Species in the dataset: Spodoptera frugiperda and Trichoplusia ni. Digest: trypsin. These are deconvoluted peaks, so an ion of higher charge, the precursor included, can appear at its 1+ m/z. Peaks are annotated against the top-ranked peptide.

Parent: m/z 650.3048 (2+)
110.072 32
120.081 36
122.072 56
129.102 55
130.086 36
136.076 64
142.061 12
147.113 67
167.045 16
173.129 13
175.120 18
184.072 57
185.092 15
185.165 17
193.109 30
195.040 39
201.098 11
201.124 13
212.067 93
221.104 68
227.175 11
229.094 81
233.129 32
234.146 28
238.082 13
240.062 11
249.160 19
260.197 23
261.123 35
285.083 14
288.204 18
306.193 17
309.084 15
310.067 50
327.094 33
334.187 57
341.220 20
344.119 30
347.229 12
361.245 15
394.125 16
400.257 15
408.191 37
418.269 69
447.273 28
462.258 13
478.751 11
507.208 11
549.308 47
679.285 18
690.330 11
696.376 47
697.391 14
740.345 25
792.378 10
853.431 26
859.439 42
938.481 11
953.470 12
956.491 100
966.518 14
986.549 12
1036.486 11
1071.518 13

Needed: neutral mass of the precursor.
From (m/z − 1.00728) × 2 we get 1298.595 Da.

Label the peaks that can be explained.
120.081  Imm-F
129.102  y1-H2O
130.086  y1-NH3
136.076  Imm-Y
147.113  y1
201.098  a2
212.067  b2-NH3
229.094  b2
233.129  internal-PY-CO
260.197  y2
261.123  internal-PY
327.094  b3-NH3
344.119  b3
361.245  y3
400.257  y4-H2O
408.191  internal-PYF
418.269  y4
478.751  y8++
549.308  y5
696.376  y6
859.439  y7
938.481  y8-H2O
956.491  y8
1071.518  y9

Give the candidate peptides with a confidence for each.
NNDPYFMGTLK
Confidence: very high

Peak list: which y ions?
y1, y2, y3, y4, y5, y6, y7, y8 and y9.

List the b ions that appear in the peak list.
b2 and b3.

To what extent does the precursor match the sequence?
The theoretical value, m/z 650.3055, yields a relative error of -1.1 ppm.